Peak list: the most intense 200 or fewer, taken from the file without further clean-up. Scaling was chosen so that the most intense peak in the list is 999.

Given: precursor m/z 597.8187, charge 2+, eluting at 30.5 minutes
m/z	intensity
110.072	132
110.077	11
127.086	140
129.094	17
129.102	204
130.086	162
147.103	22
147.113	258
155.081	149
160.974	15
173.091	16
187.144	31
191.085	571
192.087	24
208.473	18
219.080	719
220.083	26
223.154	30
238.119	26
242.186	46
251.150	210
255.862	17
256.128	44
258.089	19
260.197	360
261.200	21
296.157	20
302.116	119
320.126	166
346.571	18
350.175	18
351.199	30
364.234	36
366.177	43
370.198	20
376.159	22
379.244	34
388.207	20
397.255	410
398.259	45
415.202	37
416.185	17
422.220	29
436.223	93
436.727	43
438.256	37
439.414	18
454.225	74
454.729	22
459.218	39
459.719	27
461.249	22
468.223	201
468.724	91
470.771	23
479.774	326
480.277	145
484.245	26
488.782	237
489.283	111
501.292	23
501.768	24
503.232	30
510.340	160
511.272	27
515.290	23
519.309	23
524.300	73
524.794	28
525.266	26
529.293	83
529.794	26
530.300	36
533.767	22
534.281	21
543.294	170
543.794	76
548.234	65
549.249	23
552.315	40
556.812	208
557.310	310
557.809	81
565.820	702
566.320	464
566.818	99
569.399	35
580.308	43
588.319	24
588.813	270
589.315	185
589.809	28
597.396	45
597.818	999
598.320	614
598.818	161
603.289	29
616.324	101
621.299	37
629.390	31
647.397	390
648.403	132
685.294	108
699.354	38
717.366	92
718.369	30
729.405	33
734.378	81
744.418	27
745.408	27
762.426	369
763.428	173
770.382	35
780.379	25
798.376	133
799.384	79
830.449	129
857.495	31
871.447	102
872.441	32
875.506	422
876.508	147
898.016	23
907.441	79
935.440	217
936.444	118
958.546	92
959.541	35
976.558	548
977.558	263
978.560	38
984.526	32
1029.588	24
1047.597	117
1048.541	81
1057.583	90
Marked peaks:
y1 +K 147.11
y2 +L 260.20
y3 +H 397.26
y4 +L 510.34
y5 +H 647.40
y6 +D 762.43
y7 +L 875.51
y7^2+ 438.26
y8 +T 976.56
y8^2+ 488.78
y9 +A 1047.60
y9^2+ 524.30
b2 +M(+15.99)A 219.08
b3 +T 320.13
b5 +LD 548.23
b6 +H 685.29
b7 +L 798.38
b8 +H 935.44
b8^2+ 468.22
y1-18 129.10
y1-17 130.09
y2-18 242.19
y3-18 379.24
y6-18 744.42
y7-18 857.50
y8-18 958.55
y8-18^2+ 479.77
y9-18 1029.59
y9-18^2+ 515.29
b2-64 155.08
b3-64 256.13
b3-18 302.12
b4-18 415.20
b6-64 621.30
b7-64 734.38
b7-18 780.38
b8-64 871.45
b8-18^2+ 459.22
b9-64 984.53
a2 191.09
a7 770.38
a8 907.44
prec-64^2+ 565.82
prec-18^2+ 588.81
prec^2+ 597.82
int AT 173.09
int HL-28 223.15
int HL 251.15
int LHL 364.23
int LDH 366.18
int HLH 388.21
int HLHL 501.29
int DHLH 503.23
H immonium 110.07
a2 M+1 192.09
b2 M+1 220.08
y2 M+1 261.20
y3 M+1 398.26
b8-18^2+ M+1 459.72
b8^2+ M+1 468.72
y8-18^2+ M+1 480.28
y8^2+ M+1 489.28
prec-64^2+ M+1 566.32
prec-64^2+ M+2 566.82
prec-18^2+ M+1 589.32
prec^2+ M+1 598.32
prec^2+ M+2 598.82
y5 M+1 648.40
y6 M+1 763.43
b7 M+1 799.38
y7 M+1 876.51
b8 M+1 936.44
y8-18 M+1 959.54
y8 M+1 977.56
y8 M+2 978.56
Possible identities:
  M(+15.99)ATLDHLHLK 0.99
Theoretical neutral mass: 1193.6227 Da
Precursor mass error: +0.1 ppm
Share of listed intensity explained: 81%
Precursor neutral mass: 1193.623 Da

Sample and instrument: Species: Homo sapiens. Digest: trypsin. The fragmentation method was HCD.